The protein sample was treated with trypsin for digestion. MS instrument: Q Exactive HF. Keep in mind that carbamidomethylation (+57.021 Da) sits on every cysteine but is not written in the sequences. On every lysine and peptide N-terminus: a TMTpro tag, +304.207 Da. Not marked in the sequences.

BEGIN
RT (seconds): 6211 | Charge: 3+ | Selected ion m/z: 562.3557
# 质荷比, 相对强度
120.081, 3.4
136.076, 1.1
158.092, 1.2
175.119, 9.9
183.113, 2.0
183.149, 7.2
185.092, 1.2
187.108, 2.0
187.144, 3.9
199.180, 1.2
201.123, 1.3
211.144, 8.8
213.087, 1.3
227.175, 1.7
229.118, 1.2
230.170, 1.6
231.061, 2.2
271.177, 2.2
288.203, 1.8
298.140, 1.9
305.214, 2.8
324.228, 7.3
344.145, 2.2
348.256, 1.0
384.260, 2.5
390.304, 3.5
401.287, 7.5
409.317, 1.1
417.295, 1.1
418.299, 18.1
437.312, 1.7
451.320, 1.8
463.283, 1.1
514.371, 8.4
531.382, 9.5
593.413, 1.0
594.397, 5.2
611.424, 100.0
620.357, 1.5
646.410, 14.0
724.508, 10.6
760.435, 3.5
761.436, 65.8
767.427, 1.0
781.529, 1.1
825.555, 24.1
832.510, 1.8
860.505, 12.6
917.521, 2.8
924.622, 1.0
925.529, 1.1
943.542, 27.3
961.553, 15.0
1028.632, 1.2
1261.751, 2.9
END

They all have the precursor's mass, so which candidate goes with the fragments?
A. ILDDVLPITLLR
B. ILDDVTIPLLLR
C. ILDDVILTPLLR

Choice B (ILDDVTIPLLLR). The number of matched b and y ions is 10 for A, 14 for B and 10 for C.

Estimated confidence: 99%
Fragment ions: y5 611.424, b4 761.436, b6-H2O 943.542, y7 825.555, b1 418.299, b6 961.553, b3 646.410, b5 860.505, y6 724.508, y1 175.119, b2 531.382, IP internal 211.144, y4 514.371, y3 401.287, IPL internal 324.228, IP-CO internal 183.149, y5-NH3 594.397, a1 390.304, intact tag 305.214, y3-NH3 384.260, LDD internal 344.145, y2-NH3 271.177, DD internal 231.061, VT-H2O internal 183.113, a5 832.510, y2 288.203, IPLL internal 437.312, LL internal 227.175, VT internal 201.123, LL-CO internal 199.180, LD internal 229.118, y1-NH3 158.092, y8 924.622